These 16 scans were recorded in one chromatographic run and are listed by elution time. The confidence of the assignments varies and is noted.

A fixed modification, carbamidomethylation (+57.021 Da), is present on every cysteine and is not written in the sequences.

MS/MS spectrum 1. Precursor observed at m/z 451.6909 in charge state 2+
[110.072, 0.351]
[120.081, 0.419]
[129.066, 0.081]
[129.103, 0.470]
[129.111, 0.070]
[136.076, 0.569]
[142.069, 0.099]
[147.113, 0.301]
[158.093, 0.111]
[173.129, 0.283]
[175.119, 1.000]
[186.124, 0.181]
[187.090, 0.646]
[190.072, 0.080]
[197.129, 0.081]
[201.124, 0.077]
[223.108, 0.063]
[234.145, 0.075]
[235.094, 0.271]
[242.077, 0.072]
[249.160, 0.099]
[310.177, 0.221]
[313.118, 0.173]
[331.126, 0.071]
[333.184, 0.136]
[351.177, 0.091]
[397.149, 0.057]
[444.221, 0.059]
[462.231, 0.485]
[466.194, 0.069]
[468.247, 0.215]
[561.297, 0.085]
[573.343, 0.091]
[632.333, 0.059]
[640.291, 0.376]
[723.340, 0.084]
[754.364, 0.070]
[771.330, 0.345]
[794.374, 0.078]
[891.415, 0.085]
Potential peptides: {"MMGDSAYK": "90%"}
Precursor mass error: -0.1 ppm
Explained intensity: 34%
Protein match: Putative uncoupling protein (UCP, Q8SA58)
Order not shown by the fragments: G3-D4, S5-A6
Ions assigned: y_1-H2O 129.103, imm(Y) 136.076, y_1 147.113, a_2 235.094, y_2 310.177, internal GDSA 331.126, y_4 468.247, y_6 640.291, y_7 771.330

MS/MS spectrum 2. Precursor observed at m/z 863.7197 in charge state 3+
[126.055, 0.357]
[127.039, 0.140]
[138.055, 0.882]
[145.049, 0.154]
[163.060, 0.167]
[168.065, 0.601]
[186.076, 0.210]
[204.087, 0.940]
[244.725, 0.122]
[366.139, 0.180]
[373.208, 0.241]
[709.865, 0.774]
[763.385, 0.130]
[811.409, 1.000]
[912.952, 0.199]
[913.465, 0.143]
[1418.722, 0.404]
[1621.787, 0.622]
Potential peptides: no confident match

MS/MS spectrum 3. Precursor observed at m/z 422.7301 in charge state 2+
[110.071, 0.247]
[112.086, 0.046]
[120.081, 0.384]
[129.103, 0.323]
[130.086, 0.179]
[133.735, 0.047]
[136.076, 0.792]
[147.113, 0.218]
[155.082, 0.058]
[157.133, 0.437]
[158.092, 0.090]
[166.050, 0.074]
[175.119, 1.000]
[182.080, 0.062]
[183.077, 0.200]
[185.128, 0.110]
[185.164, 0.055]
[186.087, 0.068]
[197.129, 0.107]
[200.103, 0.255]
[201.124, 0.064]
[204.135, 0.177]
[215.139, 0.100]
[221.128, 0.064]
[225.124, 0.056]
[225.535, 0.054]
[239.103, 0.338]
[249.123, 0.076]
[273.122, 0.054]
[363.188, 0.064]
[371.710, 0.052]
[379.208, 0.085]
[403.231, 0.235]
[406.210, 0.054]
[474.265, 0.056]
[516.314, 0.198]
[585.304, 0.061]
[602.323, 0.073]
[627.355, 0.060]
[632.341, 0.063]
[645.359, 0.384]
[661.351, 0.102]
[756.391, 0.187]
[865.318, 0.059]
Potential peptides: {"AQEILDR": "85%"}
Precursor mass error: +0.7 ppm
Explained intensity: 35%
Protein match: Cysteine synthase (A0A3Q7EMP0)
Order not shown by the fragments: A1-Q2, L5-D6
Ions assigned: imm(R-NH3) 112.086, y_1-NH3 158.092, y_1 175.119, b_2-NH3 183.077, b_2 200.103, y_2-NH3 273.122, y_3 403.231, y_4 516.314, y_5 645.359, y_6-NH3 756.391

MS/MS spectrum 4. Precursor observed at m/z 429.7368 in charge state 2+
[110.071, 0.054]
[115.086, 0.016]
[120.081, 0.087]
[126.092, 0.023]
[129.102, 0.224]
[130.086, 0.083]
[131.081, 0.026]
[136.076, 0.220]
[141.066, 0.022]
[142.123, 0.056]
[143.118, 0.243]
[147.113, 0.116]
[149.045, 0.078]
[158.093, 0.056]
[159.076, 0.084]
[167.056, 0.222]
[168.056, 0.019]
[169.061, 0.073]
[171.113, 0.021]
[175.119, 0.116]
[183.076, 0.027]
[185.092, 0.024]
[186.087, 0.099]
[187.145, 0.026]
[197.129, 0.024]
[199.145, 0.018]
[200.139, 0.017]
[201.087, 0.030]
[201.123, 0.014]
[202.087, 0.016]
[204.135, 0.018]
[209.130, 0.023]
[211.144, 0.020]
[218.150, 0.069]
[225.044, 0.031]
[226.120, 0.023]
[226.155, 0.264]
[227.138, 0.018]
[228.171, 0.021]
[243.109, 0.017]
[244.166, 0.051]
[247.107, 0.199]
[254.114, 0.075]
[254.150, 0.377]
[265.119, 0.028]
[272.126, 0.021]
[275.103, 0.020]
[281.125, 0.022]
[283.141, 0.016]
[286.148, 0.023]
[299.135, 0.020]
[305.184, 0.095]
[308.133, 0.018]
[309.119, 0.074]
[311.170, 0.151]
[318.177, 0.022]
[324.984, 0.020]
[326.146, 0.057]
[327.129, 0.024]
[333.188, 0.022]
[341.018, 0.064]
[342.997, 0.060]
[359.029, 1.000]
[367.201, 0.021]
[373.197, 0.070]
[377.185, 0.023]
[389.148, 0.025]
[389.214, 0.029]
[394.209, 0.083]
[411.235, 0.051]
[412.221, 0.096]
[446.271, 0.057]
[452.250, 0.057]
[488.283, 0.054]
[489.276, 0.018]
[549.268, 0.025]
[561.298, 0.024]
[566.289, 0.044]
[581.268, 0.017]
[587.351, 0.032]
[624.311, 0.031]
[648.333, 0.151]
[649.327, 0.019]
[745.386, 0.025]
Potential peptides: {"(+42.01)-ASAVVANGK": "90%"}
Precursor mass error: -1.9 ppm
Explained intensity: 13%
Protein match: Nicotinate phosphoribosyltransferase (LOC101248459, A0A3Q7G646)
Order not shown by the fragments: A1-S2
Ions assigned: y_1-H2O 129.102, y_1-NH3 130.086, y_1 147.113, b_2-H2O 183.076, b_2 201.087, y_2 204.135, b_3-H2O 254.114, b_3 272.126, y_3 318.177, y_4 389.214, b_5-H2O 452.250, y_5 488.283, y_6 587.351

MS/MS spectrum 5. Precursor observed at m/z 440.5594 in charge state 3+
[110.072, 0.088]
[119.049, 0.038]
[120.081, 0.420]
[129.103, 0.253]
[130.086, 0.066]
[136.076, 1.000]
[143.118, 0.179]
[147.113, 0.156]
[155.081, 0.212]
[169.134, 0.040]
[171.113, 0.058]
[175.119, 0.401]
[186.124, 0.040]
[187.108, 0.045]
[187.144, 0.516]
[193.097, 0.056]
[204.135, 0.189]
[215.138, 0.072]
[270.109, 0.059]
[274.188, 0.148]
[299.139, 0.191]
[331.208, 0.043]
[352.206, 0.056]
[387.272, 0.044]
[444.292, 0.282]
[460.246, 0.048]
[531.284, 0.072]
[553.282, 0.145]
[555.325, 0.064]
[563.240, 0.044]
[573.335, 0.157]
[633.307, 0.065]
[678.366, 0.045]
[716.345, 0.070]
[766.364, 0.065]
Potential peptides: no peptide assigned

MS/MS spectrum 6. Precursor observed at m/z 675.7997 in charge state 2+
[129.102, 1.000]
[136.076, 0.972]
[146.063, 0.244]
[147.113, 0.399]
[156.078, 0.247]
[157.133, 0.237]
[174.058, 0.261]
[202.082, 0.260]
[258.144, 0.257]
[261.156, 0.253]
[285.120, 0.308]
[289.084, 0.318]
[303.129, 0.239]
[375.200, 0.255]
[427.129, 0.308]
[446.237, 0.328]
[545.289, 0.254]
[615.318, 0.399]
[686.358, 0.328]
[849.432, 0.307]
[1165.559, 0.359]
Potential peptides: {"(+42.01)-MDSSASNAVANNK": "90%"}
Precursor mass error: -2.4 ppm
Explained intensity: 41%
Protein match: CCR4-NOT transcription complex subunit 10 (LOC101266237, A0A3Q7I0T0)
Order not shown by the fragments: S3-V9
Ions assigned: y_1-H2O 129.102, a_1 146.063, y_1 147.113, b_1 174.058, y_2 261.156, b_2 289.084, y_3 375.200, y_4 446.237

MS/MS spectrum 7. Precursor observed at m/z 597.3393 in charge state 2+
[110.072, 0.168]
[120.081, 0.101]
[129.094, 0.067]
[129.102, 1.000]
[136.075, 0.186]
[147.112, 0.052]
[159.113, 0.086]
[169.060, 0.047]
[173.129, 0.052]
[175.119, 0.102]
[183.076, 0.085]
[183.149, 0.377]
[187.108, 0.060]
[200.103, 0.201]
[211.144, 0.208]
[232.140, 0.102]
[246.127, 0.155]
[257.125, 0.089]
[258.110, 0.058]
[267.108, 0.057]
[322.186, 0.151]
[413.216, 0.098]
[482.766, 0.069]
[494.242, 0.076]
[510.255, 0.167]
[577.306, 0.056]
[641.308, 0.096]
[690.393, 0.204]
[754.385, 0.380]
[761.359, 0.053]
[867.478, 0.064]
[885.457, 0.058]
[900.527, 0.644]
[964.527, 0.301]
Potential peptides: {"TKPILFTM(+15.99)AR": "95%"}
Precursor mass error: +0.2 ppm
Explained intensity: 37%
Order not shown by the fragments: T1-K2, T7-A9
Ions assigned: imm(F) 120.081, y_1 175.119, y_8++ 482.766, y_4 494.242, y_5-CH4SO 577.306, y_5 641.308, y_6-CH4SO 690.393, y_6 754.385, y_7 867.478, y_8-CH4SO 900.527, y_8 964.527

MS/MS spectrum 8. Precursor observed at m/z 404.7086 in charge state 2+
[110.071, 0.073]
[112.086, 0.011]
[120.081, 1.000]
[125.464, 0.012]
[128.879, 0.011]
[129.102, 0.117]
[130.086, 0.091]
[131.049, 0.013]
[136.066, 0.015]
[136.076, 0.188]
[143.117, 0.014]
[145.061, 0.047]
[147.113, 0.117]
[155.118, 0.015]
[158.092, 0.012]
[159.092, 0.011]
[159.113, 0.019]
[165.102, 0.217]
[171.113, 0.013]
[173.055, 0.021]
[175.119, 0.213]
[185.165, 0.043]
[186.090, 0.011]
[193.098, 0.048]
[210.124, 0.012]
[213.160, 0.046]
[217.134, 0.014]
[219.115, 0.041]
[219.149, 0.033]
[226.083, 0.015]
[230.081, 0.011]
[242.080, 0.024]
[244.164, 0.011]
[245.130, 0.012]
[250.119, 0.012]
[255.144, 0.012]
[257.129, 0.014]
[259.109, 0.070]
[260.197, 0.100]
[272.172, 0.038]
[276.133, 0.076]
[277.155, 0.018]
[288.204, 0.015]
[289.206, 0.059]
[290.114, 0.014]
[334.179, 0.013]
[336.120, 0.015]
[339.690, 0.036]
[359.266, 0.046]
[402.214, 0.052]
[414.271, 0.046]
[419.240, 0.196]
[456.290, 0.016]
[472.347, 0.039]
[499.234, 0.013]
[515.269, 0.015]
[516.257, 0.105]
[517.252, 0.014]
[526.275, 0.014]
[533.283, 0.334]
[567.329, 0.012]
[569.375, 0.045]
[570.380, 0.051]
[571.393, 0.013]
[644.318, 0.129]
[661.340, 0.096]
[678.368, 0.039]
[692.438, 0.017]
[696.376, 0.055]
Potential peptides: no reliable match

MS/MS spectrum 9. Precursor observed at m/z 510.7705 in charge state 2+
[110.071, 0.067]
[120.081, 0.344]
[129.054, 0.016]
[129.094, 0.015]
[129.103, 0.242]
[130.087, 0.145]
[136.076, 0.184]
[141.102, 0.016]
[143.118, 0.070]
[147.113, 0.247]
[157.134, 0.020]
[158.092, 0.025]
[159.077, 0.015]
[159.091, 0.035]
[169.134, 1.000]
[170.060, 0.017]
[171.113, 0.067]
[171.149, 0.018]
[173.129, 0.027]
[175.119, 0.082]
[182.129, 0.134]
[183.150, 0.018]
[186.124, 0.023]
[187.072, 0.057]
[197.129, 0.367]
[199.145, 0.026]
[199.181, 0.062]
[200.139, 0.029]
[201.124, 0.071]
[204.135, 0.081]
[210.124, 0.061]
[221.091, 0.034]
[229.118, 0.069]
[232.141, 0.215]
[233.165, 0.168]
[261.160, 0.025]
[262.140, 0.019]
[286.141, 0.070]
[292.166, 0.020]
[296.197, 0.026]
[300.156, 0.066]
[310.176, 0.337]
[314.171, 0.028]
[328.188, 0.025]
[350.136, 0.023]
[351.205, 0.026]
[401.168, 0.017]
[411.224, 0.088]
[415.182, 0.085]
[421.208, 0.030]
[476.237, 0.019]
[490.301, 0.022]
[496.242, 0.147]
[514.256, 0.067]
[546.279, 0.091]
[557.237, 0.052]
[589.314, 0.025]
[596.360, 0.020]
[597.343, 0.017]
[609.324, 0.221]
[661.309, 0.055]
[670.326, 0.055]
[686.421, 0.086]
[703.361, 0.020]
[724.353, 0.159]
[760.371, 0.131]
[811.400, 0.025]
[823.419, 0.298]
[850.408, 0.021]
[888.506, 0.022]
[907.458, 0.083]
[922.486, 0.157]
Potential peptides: {"IGFNIDVDK": "95%"}
Precursor mass error: -2.3 ppm
Explained intensity: 19%
Protein match: Bifunctional inhibitor/plant lipid transfer protein/seed storage helical domain-containing protein (LOC101268192, A0A3Q7H2C4)
Order not shown by the fragments: D6-V7
Ions assigned: imm(F) 120.081, y_1-H2O 129.103, y_1-NH3 130.087, a_2 143.118, y_1 147.113, b_2 171.113, y_2 262.140, y_4 476.237, y_5 589.314, y_6 703.361, y_8 907.458

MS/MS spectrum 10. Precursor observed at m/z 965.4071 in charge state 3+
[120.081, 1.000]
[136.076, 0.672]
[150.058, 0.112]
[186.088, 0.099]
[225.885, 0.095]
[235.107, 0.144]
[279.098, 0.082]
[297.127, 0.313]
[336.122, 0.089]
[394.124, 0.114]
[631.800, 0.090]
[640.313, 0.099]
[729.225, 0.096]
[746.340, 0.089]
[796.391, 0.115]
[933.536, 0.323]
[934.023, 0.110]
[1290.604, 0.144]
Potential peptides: {"QLHVDKADDDAVVNAYDGYDDYDFM": "60%"}
Ions assigned: imm(F) 120.081, imm(Y) 136.076, y_1 150.058, internal NA 186.088, internal AY 235.107, internal YD 279.098, y_2 297.127, internal YDG 336.122, internal YDD 394.124, b_15++ 796.391, b_12-NH3 1290.604

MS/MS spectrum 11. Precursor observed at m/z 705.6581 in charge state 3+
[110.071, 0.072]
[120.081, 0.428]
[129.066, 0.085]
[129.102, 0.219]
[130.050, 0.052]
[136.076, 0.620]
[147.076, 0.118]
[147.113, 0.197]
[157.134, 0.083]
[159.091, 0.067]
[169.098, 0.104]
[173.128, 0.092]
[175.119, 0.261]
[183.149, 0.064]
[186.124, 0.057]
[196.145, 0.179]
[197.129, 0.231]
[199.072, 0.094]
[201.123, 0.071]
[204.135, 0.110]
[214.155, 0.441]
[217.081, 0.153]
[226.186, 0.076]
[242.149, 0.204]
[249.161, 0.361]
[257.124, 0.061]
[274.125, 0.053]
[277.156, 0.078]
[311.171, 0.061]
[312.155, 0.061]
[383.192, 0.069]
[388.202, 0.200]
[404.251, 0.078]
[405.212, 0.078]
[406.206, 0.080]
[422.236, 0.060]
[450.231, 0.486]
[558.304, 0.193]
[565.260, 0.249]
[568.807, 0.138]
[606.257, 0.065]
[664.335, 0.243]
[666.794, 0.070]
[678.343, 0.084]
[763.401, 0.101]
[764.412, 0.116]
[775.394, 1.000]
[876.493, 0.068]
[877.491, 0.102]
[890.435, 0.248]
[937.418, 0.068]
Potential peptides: unidentified

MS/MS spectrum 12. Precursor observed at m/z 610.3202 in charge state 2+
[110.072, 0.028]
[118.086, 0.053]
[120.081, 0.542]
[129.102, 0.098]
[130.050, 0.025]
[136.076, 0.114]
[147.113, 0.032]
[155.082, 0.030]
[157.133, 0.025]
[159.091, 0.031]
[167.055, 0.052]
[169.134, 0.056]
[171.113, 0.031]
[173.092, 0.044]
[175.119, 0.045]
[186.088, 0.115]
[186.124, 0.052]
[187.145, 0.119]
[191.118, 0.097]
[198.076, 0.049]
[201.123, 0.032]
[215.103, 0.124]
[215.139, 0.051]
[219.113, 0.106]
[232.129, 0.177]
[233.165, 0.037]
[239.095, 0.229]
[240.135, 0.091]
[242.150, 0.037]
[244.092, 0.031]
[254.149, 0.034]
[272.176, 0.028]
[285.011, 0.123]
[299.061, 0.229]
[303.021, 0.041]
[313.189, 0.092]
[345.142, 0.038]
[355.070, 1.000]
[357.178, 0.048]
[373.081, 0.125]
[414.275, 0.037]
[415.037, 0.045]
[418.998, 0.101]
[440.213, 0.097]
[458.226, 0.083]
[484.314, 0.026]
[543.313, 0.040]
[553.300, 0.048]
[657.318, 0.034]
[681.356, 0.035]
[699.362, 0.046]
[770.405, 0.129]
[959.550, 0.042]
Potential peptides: {"LTGDALQAFANV": "95%"}
Precursor mass error: +1.1 ppm
Explained intensity: 34%
Protein match: N-acetyltransferase domain-containing protein (LOC101258115, A0A3Q7IMH8)
Order not shown by the fragments: L1-T2, G3-A5, L6-Q7, F9-A10
Ions assigned: y_1 118.086, imm(F) 120.081, a_2 187.145, y_2-NH3 215.103, b_2 215.139, y_2 232.129, internal GDA 244.092, b_3-H2O 254.149, internal ALQ 313.189, internal TGDA 345.142, internal GDAL 357.178, b_5-H2O 440.213, b_5 458.226, b_6-H2O 553.300, b_7-H2O 681.356, b_7 699.362, b_8 770.405

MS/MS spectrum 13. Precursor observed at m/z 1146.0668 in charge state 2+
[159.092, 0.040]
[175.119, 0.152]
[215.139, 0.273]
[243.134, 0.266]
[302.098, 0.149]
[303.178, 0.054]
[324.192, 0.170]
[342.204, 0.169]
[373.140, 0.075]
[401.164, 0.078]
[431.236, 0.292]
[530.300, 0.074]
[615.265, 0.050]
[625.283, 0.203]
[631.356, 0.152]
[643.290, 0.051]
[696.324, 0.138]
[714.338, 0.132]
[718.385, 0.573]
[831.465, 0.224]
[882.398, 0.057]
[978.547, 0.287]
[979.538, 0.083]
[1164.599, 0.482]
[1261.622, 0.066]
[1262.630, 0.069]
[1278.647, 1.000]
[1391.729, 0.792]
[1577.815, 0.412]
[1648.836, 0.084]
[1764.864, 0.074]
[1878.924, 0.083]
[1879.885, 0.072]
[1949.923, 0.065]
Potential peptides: unknown

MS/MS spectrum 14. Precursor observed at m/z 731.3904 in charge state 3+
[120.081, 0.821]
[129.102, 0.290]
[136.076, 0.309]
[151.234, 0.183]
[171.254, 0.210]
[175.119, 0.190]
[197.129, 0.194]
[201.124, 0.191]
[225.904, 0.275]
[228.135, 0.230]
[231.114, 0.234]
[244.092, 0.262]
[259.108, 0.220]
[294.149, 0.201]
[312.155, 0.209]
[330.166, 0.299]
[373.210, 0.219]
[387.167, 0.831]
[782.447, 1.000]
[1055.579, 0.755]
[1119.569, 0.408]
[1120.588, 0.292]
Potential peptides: no confident match

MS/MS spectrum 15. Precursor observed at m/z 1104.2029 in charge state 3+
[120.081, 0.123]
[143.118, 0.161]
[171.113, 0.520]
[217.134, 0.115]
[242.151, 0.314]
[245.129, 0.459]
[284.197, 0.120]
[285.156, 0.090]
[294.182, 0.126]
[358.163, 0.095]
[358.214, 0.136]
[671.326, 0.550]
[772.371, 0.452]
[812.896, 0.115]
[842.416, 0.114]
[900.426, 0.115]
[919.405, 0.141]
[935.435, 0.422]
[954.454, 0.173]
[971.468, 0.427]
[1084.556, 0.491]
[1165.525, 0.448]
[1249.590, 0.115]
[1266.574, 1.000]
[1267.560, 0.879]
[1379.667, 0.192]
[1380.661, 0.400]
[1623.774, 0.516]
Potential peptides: unidentified

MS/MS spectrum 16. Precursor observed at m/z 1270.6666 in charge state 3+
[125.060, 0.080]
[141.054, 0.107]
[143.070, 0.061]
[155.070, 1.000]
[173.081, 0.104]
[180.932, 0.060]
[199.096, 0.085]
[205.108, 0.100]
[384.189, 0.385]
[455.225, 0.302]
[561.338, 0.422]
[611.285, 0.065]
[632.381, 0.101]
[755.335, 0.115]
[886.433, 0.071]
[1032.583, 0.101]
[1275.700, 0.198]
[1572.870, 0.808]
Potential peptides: no confident match

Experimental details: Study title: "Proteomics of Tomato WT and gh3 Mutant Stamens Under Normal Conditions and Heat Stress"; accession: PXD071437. The biological source of the sample is Solanum lycopersicum. Experimental condition: strain: Micro-Tom; material: stamens from 10 mm floral buds. The protein sample was treated with trypsin for digestion. Mass spectrometer: Q Exactive.